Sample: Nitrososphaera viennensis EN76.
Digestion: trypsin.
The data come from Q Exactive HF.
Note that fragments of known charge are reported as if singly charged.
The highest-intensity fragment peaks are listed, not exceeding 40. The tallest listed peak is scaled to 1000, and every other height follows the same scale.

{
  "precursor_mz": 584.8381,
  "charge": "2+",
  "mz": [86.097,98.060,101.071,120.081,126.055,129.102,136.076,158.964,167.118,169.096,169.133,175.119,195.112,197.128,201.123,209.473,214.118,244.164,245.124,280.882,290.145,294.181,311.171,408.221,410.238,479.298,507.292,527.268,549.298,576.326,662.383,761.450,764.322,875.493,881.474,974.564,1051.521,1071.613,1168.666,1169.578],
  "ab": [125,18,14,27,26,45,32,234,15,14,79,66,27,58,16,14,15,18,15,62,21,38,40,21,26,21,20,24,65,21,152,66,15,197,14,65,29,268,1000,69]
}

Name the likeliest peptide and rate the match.
* PPVNVLSSLSR, 99%

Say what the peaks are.
86.097 (immonium L/I) | 167.118 (a2) | 175.119 (y1) | 195.112 (b2) | 245.124 (y2-NH3) | 294.181 (b3) | 311.171 (PVN internal) | 408.221 (b4) | 410.238 (PVNV internal) | 479.298 (a5) | 507.292 (b5) | 549.298 (y5) | 576.326 (precursor-NH3++) | 662.383 (y6) | 761.450 (y7) | 875.493 (y8) | 974.564 (y9) | 1071.613 (y10) | 1168.666 (precursor)

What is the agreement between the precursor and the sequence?
Calc. m/z 584.8379, error +0.4 ppm.

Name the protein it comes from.
A-type ATP synthase subunit B (atpB, A0A060HSU8), residues 345 to 355.

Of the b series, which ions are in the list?
b2, b3, b4 and b5.

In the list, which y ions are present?
y1, y5, y6, y7, y8, y9 and y10.